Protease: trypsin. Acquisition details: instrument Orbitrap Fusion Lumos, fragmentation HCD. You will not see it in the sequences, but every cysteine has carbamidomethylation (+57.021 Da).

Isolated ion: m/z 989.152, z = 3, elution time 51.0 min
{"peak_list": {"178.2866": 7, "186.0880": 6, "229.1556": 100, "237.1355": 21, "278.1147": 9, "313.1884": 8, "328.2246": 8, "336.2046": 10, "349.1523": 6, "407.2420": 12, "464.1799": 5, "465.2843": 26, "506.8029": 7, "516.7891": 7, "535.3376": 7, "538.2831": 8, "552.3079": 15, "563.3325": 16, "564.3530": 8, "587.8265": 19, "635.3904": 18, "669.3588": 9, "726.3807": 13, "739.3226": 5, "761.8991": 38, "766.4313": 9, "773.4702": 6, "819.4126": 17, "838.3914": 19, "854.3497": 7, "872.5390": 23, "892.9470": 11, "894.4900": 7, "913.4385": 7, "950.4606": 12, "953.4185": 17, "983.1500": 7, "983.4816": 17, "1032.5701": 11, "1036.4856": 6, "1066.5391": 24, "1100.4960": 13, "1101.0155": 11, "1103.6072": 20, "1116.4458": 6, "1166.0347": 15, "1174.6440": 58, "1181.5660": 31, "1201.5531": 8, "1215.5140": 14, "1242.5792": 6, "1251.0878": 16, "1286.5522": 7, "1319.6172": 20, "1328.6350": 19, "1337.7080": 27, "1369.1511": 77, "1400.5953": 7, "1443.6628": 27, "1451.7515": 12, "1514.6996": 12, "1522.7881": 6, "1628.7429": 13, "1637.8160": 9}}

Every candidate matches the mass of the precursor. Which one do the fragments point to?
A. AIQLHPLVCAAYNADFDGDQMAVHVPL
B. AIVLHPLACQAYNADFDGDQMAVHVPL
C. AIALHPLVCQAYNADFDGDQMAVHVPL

A
b and y ions with a match: 39 for A, 34 for B and 34 for C.

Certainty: 99%
Fragment annotation:
y2+	229.1556
b25++	1369.1511
b11+	1174.6440
b14++	761.8991
y11+	1181.5660
b12+	1337.7080
y13+	1443.6628
y4+	465.2843
y10+	1066.5391
b8+	872.5390
internal-VH	237.1355
b10+	1103.6072
b24++	1319.6172
y12+	1328.6350
b11++	587.8265
y6+	635.3904
b15++	819.4126
precursor-NH3+++	983.4816
b5+	563.3325
b23++	1251.0878
b10++	552.3079
b21++	1166.0347
b13++	726.3807
y15+	1628.7429
b17++	950.4606
b13+	1451.7515
y14+	1514.6996
internal-AVHV	407.2420
b16++	892.9470
b9+	1032.5701
internal-VHV	336.2046
b12++	669.3588
y7+	766.4313
internal-YN	278.1147
b15+	1637.8160
b22++	1201.5531
y5+	564.3530
y3+	328.2246
b3+	313.1884
b9++	516.7891
y8+	894.4900
a5+	535.3376
precursor-H2O+++	983.1500
b14+	1522.7881
b19++	1036.4856
b7+	773.4702
b23-NH3++	1242.5792
internal-AYN	349.1523
internal-NA	186.0880
internal-YNAD	464.1799